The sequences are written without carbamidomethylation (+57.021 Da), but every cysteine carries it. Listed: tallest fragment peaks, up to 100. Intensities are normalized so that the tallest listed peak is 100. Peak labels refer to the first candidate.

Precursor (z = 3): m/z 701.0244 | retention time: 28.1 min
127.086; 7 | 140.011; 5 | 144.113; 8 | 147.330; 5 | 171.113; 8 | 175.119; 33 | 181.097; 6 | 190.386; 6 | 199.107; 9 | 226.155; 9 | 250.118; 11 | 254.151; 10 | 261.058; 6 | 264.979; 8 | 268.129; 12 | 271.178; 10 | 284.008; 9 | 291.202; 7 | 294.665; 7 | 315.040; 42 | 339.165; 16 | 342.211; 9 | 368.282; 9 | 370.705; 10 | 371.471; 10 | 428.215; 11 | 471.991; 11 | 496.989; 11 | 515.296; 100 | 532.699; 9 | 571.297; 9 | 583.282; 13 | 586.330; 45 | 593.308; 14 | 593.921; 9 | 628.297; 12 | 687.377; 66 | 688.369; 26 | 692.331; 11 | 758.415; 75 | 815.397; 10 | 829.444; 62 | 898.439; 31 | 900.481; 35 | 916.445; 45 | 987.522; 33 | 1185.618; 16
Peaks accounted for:
  175.119 y1+
  515.296 y5+
  586.330 y6+
  687.377 y7+
  758.415 y8+
  829.444 y9+
  900.481 y10+
  987.522 y11+
  1185.618 y13+
  593.308 y13++
  271.178 b2+
  342.211 b3+
  815.397 b10+
  916.445 b11+
  370.705 y8-H2O++
  254.151 b2-NH3+
  127.086 b2-H2O++
  583.282 b7-NH3+
  898.439 b11-H2O+
  628.297 b15-NH3++
  144.113 a1+
  171.113 int(VA)
  181.097 int(TP-H2O)
  199.107 int(TP)
  428.215 int(PTSAA)
Putative peptide: [Carbamyl]-KVAGGGSSGATPTSAAATAPSGVR (prob. 0.99)
Molecular formula: C85H145N29O33
Calculated mass: 2100.0560 Da
Share of listed intensity explained: 73%
Taxon: Homo sapiens
Residues the ladder does not order: K1-V2, G4-A10, P12-T13, P20-V23

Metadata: In terms of species, the sample is from Homo sapiens. Peptides were produced with trypsin as the protease. The data were collected using HCD fragmentation.